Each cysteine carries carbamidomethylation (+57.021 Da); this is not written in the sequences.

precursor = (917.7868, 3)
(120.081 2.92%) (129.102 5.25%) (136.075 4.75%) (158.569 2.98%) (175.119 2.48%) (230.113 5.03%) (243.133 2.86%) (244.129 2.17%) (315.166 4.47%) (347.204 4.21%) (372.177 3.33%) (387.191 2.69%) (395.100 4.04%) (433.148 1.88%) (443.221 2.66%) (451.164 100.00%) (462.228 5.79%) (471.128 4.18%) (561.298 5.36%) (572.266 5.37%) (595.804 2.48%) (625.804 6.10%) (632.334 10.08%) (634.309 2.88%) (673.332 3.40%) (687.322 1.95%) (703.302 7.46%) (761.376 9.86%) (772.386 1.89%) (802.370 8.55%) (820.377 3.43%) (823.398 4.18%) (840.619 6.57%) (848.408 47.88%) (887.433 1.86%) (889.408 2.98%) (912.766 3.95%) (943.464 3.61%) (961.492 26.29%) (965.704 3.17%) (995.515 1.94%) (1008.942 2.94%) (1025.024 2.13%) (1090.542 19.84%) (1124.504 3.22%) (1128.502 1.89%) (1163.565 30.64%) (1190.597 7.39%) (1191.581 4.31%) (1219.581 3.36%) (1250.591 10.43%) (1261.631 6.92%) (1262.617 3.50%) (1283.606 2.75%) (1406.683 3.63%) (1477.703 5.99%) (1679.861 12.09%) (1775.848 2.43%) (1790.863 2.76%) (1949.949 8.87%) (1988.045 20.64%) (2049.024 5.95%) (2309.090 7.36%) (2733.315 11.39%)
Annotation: 848.408 y8, 961.492 y9, 1090.542 y21++, 632.334 y6, 761.376 y7, 1949.949 y19, 802.370 b8, 703.302 b7, 1190.597 y11, 2309.090 y22, 1261.631 y12, 2049.024 y20, 462.228 y4, 572.266 b6, 561.298 y5, 230.113 int(TQ), 315.166 b4, 347.204 y3, 823.398 b17-NH3++, 943.464 b19-H2O++, 889.408 b9, 1790.863 b18, 443.221 b5, 595.804 y11++, 175.119 y1, 244.129 b3, 1025.024 y20++, 687.322 b14-H2O++, 772.386 b16-H2O++, 887.433 b18-NH3++
Proposed peptide: VSGAQEMVSSAKDTVATQLSEAVDATR (confidence 99%)
Chemical formula: C112H191N33O45S; Precursor mass error: -0.2 ppm; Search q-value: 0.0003; Protein match: Perilipin-3 (PLIN3, O60664); Neutral mass: 2750.339 Da

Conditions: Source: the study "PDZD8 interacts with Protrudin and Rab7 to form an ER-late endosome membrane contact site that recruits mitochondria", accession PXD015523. Sample organism: Homo sapiens. Digestion was done with trypsin. The spectra were recorded on Q Exactive Plus. Charge deconvolution was applied to those fragments whose charge was readable.